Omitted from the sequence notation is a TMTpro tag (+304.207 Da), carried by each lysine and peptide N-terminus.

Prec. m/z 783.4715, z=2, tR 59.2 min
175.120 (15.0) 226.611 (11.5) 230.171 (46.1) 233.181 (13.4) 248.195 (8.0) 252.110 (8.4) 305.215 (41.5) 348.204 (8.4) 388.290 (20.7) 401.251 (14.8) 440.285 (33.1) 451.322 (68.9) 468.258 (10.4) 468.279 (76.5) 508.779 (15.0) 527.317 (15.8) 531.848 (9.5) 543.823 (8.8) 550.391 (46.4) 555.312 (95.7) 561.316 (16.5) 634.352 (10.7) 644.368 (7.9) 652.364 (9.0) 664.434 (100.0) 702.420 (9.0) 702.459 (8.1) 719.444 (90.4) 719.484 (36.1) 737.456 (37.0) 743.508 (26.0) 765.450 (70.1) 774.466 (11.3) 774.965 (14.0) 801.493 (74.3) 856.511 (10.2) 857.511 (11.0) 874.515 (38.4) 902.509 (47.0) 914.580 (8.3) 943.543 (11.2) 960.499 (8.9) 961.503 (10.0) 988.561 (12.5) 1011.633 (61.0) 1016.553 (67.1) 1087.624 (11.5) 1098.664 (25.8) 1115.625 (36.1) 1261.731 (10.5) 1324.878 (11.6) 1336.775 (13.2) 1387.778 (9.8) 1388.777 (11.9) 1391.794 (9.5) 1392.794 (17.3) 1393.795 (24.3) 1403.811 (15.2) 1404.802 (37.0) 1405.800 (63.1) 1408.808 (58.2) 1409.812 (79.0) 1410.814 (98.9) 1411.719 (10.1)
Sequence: YSPLHNVK
Estimated confidence: 99%
Modifications: only the fixed ones
Monoisotopic mass: 1564.9223 Da
Precursor error: +3.9 ppm
Matched intensity: 56%
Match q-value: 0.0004
Order not fixed by the main ion series: none
Peaks accounted for:
175.120 (15.0)[unassigned] 226.611 (11.5)[unassigned] 230.171 (46.1)[unassigned] 233.181 (13.4)[unassigned] 248.195 (8.0)[unassigned] 252.110 (8.4)[internal HN] 305.215 (41.5)[cleaved tag] 348.204 (8.4)[internal PLH] 388.290 (20.7)[unassigned] 401.251 (14.8)[y4++] 440.285 (33.1)[a1+] 451.322 (68.9)[y1+] 468.258 (10.4)[unassigned] 468.279 (76.5)[b1+] 508.779 (15.0)[b6++] 527.317 (15.8)[a2+] 531.848 (9.5)[unassigned] 543.823 (8.8)[unassigned] 550.391 (46.4)[y2+] 555.312 (95.7)[b2+] 561.316 (16.5)[internal PLHNV] 634.352 (10.7)[b3-H2O+] 644.368 (7.9)[unassigned] 652.364 (9.0)[b3+] 664.434 (100.0)[y3+] 702.420 (9.0)[unassigned] 702.459 (8.1)[unassigned] 719.444 (90.4)[unassigned] 719.484 (36.1)[unassigned] 737.456 (37.0)[a4+] 743.508 (26.0)[unassigned] 765.450 (70.1)[b4+] 774.466 (11.3)[parent-H2O++] 774.965 (14.0)[parent-NH3++] 801.493 (74.3)[y4+] 856.511 (10.2)[unassigned] 857.511 (11.0)[unassigned] 874.515 (38.4)[a5+] 902.509 (47.0)[b5+] 914.580 (8.3)[y5+] 943.543 (11.2)[unassigned] 960.499 (8.9)[unassigned] 961.503 (10.0)[unassigned] 988.561 (12.5)[a6+] 1011.633 (61.0)[y6+] 1016.553 (67.1)[b6+] 1087.624 (11.5)[a7+] 1098.664 (25.8)[y7+] 1115.625 (36.1)[b7+] 1261.731 (10.5)[unassigned] 1324.878 (11.6)[unassigned] 1336.775 (13.2)[unassigned] 1387.778 (9.8)[unassigned] 1388.777 (11.9)[unassigned] 1391.794 (9.5)[unassigned] 1392.794 (17.3)[unassigned] 1393.795 (24.3)[unassigned] 1403.811 (15.2)[unassigned] 1404.802 (37.0)[unassigned] 1405.800 (63.1)[unassigned] 1408.808 (58.2)[unassigned] 1409.812 (79.0)[unassigned] 1410.814 (98.9)[unassigned] 1411.719 (10.1)[unassigned]

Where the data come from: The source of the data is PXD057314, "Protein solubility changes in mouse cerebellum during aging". The sample comes from Mus musculus. Sample details: run type: fraction series; material: cerebellum; fraction: 20. The proteins had been digested by trypsin. Instrument: Orbitrap Exploris 480; fragmentation: HCD.